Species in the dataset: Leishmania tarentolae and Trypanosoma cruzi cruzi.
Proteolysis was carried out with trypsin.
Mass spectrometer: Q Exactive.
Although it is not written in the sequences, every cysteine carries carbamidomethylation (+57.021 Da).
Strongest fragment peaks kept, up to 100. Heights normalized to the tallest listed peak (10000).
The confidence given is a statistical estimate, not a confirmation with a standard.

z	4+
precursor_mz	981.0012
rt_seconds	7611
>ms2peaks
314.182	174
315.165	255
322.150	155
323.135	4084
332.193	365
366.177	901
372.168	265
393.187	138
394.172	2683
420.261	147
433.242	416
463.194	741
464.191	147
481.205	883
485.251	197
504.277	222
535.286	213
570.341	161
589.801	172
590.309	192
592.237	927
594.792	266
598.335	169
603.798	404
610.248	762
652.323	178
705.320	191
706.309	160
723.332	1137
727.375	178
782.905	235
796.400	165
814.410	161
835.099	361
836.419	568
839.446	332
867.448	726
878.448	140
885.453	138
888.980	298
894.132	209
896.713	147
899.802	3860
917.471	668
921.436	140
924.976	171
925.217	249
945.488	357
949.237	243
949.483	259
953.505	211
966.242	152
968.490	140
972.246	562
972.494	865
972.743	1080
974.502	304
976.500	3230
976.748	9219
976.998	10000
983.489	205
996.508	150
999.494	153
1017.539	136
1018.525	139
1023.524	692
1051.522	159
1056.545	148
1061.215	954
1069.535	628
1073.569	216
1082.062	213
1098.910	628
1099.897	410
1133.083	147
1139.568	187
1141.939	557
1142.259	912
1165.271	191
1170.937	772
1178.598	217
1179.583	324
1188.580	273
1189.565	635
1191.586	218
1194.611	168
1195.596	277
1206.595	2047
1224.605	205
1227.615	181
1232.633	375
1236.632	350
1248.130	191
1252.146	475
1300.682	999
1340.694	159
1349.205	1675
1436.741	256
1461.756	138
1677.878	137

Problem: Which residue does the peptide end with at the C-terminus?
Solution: Lysine, symbol K.

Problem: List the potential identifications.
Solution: QPNASELLFSHPPPKDEQEVLQSLYRPGSATATQGK - secure, 99%

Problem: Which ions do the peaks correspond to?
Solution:
332.193 y3
433.242 y4
504.277 y5
917.471 y10
1073.569 y11
1236.632 y12
1436.741 y14
782.905 y15++
1677.878 y16
839.446 y16++
888.980 y17++
953.505 y18++
1017.539 y19++
1082.062 y20++
1139.568 y21++
1252.146 y23++
835.099 y23+++
1300.682 y24++
867.448 y24+++
1349.205 y25++
899.802 y25+++
945.488 y26+++
974.502 y27+++
1023.524 y28+++
1061.215 y29+++
1098.910 y30+++
1141.939 y31+++
1170.937 y32+++
1194.611 y33+++
1232.633 y34+++
1224.605 b11
314.182 y3-H2O
315.165 y3-NH3
1056.545 y11-NH3
1340.694 y25-NH3++
322.150 b3-H2O
323.135 b3-NH3
393.187 b4-H2O
394.172 b4-NH3
481.205 b5-NH3
610.248 b6-NH3
723.332 b7-NH3
836.419 b8-NH3
983.489 b9-NH3
1069.535 b10-H2O
1206.595 b11-H2O
603.798 b11-H2O++
652.323 b12-H2O++
999.494 b18-H2O++
976.500 parent-H2O++++
976.748 parent-NH3++++
372.168 internal FSH
420.261 internal PPPK
485.251 internal LFSH
535.286 internal PPPKD
976.998 parent-NH3++++ M+1

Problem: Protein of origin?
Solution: Mitochondrial RNA binding complex 1 subunit (LtaPh_3327400, A0A640KWS6, Leishmania tarentolae), residues 415 to 450.

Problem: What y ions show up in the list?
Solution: y3, y4, y5, y10, y11, y12, y14, y15, y16, y17, y18, y19, y20, y21, y23, y24, y25, y26, y27, y28, y29, y30, y31, y32, y33 and y34.

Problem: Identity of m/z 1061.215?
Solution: That's y29+++ at m/z 1061.215, in other words the last 29 residues (LFSHPPPKDEQEVLQSLYRPGSATATQGK), charge 3+.

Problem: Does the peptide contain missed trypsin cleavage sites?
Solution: 1 in total, after K15.